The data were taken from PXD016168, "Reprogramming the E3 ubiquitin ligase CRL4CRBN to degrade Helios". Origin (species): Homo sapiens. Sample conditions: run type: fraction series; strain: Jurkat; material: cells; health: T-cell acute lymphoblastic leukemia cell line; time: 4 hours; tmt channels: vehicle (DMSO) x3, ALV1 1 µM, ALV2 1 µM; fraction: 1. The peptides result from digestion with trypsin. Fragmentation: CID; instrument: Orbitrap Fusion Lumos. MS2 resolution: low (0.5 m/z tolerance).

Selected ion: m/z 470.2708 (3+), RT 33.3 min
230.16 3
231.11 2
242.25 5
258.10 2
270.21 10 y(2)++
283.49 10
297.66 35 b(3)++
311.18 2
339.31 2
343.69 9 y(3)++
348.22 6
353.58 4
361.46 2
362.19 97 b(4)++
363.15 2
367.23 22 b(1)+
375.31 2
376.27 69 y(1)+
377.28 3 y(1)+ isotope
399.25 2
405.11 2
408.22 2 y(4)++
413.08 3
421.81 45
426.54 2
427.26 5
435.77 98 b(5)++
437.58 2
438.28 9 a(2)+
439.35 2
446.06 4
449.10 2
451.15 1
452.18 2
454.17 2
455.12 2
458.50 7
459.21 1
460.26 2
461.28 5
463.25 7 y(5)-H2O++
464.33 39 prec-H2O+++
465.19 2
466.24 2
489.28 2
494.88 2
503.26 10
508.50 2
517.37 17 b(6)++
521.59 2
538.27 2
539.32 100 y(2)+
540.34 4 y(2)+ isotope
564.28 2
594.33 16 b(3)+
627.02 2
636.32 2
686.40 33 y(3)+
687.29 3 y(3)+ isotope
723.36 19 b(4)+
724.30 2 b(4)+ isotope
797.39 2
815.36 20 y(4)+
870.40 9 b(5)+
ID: (tmt)-HVQEFYK(tmt) [99%]
PTMs: a TMT 6/10/11-plex tag on the N-terminus and a TMT 6/10/11-plex tag on K7
Error: -0.8 ppm
Explained intensity: 79%
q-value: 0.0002
Taxon: Homo sapiens
Precursor neutral mass: 1407.791 Da
Order taken from the database: V2-Q3